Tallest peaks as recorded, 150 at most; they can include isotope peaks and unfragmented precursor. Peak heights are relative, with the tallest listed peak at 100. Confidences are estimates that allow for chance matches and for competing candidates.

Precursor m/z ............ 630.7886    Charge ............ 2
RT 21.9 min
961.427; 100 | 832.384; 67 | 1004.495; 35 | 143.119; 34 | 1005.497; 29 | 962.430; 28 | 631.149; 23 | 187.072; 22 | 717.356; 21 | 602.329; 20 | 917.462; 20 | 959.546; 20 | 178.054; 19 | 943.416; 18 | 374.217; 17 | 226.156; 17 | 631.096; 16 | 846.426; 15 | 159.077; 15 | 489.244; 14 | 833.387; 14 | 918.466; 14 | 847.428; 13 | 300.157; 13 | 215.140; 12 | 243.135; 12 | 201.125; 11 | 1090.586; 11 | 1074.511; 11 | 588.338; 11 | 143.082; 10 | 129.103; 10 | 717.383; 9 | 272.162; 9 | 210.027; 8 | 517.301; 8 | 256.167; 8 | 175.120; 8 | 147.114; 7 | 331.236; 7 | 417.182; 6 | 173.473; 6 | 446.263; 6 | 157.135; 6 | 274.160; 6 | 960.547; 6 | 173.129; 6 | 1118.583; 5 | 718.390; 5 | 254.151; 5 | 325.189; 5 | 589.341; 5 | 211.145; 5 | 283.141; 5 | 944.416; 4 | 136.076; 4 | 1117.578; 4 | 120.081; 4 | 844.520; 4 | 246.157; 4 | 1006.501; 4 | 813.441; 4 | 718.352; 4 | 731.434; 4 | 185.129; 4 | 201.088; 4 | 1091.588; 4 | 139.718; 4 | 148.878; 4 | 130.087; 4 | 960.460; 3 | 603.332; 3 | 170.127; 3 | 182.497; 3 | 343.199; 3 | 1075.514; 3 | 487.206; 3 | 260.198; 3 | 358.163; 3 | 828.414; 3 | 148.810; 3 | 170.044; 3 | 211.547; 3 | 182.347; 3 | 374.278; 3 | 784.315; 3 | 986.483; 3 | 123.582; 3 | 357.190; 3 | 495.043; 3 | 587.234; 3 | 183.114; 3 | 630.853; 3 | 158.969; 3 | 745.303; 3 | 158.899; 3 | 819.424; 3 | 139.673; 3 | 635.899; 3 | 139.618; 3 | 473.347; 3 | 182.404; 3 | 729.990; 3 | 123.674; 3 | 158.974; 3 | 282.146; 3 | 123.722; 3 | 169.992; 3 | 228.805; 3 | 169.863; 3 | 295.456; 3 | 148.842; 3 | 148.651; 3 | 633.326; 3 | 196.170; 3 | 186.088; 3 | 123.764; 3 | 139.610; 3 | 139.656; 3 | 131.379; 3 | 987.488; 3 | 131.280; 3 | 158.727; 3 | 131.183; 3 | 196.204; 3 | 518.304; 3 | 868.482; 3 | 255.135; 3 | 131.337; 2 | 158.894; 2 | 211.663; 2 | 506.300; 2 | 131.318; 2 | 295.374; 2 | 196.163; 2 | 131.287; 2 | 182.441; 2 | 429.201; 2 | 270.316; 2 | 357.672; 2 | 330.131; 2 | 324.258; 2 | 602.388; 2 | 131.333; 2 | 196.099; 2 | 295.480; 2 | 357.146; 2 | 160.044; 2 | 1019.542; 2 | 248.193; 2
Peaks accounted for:
y8	961.427
y7	832.384
y8 iso1	962.430
b2	187.072
y6	717.356
y5	602.329
y8-H2O	943.416
y3	374.217
a2	159.077
y4	489.244
y7 iso1	833.387
b3	300.157
IE-CO internal	215.140
IE internal	243.135
y9	1074.511
a3	272.162
y1	175.120
AI-CO internal	157.135
y8-H2O iso1	944.416
y2	246.157
AI internal	185.129
y5 iso1	603.332
y9 iso1	1075.514
IED internal	358.163
y3-NH3	357.190
b3-H2O	282.146
b4	429.201
Matches:
  DAIEDDLDQAR [0.99]
Chemical formula: C50H81N15O23
Mass error: -0.3 ppm
Share of listed intensity explained: 39%
Backbone bonds with an ion: 9 of 10
Stretches of unproven order: D1-A2

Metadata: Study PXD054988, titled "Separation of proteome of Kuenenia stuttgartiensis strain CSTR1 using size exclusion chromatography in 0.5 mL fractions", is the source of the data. The material is from Candidatus Kuenenia stuttgartensis. Sample details: run type: fraction series; strain: CSTR1; material: cell extract; extract: size exclusion fraction F18 (0.5 mL); fraction: F18. The peptides result from digestion with trypsin. For these measurements the instrument was Orbitrap Fusion and fragmentation was done by HCD.